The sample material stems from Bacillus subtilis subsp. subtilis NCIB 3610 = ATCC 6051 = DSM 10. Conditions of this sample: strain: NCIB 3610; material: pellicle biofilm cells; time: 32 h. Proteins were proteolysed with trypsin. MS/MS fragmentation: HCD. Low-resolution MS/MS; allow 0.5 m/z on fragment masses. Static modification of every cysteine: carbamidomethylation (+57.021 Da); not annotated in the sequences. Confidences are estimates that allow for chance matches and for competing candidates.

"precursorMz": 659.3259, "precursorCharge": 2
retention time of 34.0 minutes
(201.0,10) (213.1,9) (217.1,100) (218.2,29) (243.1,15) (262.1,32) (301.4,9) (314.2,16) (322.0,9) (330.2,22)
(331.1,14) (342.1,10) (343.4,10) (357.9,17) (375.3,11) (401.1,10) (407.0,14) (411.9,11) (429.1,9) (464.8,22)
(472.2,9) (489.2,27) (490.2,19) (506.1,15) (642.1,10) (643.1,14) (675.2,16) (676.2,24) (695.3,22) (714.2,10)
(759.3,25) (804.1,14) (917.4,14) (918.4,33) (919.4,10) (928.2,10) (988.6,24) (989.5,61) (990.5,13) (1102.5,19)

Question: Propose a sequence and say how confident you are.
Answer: SEIANQWNLDK 0.99

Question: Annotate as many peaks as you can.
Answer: {"217.1": "b2", "262.1": "y2", "489.2": "y4", "988.6": "y8", "330.2": "b3", "675.2": "y5", "643.1": "b6", "917.4": "y7", "375.3": "y3", "401.1": "b4", "472.2": "y4-NH3"}

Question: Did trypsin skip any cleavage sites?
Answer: No.

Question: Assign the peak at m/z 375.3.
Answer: At m/z 375.3 the ion is y3, which denotes the last 3 residues (LDK), charge 1+.

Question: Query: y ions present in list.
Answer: y2, y3, y4, y5, y7 and y8.

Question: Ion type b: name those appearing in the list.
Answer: b2, b3, b4 and b6.